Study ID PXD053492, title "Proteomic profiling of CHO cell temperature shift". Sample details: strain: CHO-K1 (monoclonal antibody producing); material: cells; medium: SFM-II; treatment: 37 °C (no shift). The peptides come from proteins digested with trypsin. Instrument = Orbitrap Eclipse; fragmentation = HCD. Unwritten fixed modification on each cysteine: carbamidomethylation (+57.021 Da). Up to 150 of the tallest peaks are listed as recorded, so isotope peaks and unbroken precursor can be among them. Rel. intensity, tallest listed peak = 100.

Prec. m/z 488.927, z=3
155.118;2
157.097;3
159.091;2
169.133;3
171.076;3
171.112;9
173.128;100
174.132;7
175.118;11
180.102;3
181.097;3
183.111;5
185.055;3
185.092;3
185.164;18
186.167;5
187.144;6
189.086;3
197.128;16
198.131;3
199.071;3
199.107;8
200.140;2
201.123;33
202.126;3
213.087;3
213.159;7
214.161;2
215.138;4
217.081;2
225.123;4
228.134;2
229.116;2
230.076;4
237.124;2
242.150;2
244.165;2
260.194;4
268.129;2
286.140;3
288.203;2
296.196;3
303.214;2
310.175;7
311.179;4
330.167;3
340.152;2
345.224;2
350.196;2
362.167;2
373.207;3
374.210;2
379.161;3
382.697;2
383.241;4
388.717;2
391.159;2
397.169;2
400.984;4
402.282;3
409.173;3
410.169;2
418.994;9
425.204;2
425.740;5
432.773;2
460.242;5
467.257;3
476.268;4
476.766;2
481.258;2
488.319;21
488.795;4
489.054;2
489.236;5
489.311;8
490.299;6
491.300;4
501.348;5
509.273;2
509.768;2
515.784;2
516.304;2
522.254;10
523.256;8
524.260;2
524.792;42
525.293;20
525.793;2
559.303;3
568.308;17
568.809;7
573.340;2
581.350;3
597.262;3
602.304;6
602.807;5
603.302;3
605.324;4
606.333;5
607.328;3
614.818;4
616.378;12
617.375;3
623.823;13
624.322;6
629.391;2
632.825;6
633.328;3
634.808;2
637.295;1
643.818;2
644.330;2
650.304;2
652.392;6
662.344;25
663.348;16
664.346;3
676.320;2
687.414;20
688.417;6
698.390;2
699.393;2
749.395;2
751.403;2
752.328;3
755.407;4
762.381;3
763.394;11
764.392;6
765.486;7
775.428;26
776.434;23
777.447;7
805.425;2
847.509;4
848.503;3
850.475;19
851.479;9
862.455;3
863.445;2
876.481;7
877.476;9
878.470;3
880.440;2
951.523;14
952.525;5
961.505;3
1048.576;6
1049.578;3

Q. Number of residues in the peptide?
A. Its length is 13 residues.

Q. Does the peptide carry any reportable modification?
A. No, none to report.

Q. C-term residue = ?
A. Arginine, symbol R.

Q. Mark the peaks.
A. 175.118 = y1; 303.214 = y2; 402.282 = y3; 501.348 = y4; 616.378 = y5; 687.414 = y6; 850.475 = y7; 425.740 = y7^2; 951.523 = y8; 476.268 = y8^2; 1048.576 = y9; 524.792 = y9^2; 568.308 = y10^2; 632.825 = y11^2; 201.123 = b2; 330.167 = b3; 467.257 = y8-H2O^2; 515.784 = y9-H2O^2; 559.303 = y10-H2O^2; 623.823 = y11-H2O^2; 183.111 = b2-H2O; 173.128 = a2; 157.097 = internal SP-CO; 171.112 = internal PT-CO; 181.097 = internal PT-H2O; 185.092 = internal SP; 189.086 = internal ES-CO; 199.071 = internal ES-H2O; 199.107 = internal PT; 217.081 = internal ES; 268.129 = internal SPT-H2O; 286.140 = internal SPT; 362.167 = internal PTY; 174.132 = a2 13C; 202.126 = b2 13C; 476.766 = y8^2 13C; 525.293 = y9^2 13C; 525.793 = y9^2 13C2; 568.809 = y10^2 13C; 624.322 = y11-H2O^2 13C; 633.328 = y11^2 13C; 688.417 = y6 13C; 851.479 = y7 13C; 952.525 = y8 13C; 1049.578 = y9 13C

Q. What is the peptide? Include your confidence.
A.
- SLESPTYADVVKR (99%)

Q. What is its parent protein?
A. Protein AHNAK2 isoform X2 (Ahnak2, A0A9J7FZR3), residues 5700 to 5712; it is shared, with other genes numbering 3.

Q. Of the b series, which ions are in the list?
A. b2 and b3.

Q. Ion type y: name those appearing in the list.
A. y1, y2, y3, y4, y5, y6, y7, y8, y9, y10 and y11.